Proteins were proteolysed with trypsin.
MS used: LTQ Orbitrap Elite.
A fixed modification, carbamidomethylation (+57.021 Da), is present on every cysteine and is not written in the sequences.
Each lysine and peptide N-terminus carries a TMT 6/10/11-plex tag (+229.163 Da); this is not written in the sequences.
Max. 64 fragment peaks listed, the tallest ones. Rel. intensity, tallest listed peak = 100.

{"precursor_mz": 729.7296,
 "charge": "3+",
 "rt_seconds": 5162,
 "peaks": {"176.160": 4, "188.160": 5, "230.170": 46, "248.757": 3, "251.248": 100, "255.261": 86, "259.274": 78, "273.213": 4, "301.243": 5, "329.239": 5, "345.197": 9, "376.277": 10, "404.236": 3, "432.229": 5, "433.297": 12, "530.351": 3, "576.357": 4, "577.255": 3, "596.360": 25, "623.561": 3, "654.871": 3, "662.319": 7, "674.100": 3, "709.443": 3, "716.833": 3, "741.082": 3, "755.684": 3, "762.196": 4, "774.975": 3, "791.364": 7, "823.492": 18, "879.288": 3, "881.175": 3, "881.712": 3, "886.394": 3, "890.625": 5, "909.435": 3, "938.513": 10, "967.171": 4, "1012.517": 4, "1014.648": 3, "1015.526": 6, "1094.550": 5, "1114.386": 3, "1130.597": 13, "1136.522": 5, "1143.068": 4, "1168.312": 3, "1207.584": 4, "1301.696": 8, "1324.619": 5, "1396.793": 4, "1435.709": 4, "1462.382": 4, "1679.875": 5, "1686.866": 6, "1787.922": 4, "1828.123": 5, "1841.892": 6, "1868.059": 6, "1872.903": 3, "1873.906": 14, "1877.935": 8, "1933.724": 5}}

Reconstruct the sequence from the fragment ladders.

At charge 3+, a precursor m/z of 729.7296 gives a neutral mass of 2186.167 Da.

y ladder from the C-terminus, baseline water + proton = 19.018:
y1 376.277: +357.259 = K(+229.16)
y2 433.297: +57.020 = G
y3 596.360: +163.063 = Y
y4 709.443: +113.083 = L/I
y5 823.492: +114.049 = N
y6 938.513: +115.021 = D
The gap from the last y ion to the whole peptide (MH+) is 1248.66, which corresponds to a stretch of undetermined residues

b-ion series, N-terminus onward, starting at 1.007 (a proton):
b1 345.197: +344.190 = D with the terminal +229.16
b2 432.229: +87.032 = S
b4 662.319: +230.090 = maybe E + T, or M + V; order not shown
b5 791.364: +129.045 = E

Between the cleavages of b 791.364 and y 938.513, by the precursor mass: 458.30 = maybe K(+229.16) + T; order not shown

So far the sequence reads DS{230.090}E{458.30}DNLYGK, with masses in place of the unread parts. L stands for leucine or isoleucine, which have the same mass.

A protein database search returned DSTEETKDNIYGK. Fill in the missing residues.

230.090: TE, 230.090 by calculation
458.30: TK[TMT6plex], 458.306 by calculation
The peptide's calculated mass is 2186.168 Da.

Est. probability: 99%
Matched peaks: 376.277 (y1+) | 433.297 (y2+) | 596.360 (y3+) | 709.443 (y4+) | 823.492 (y5+) | 938.513 (y6+) | 345.197 (b1+) | 432.229 (b2+) | 662.319 (b4+) | 791.364 (b5+) | 404.236 (a2+) | 230.170 (tag ion)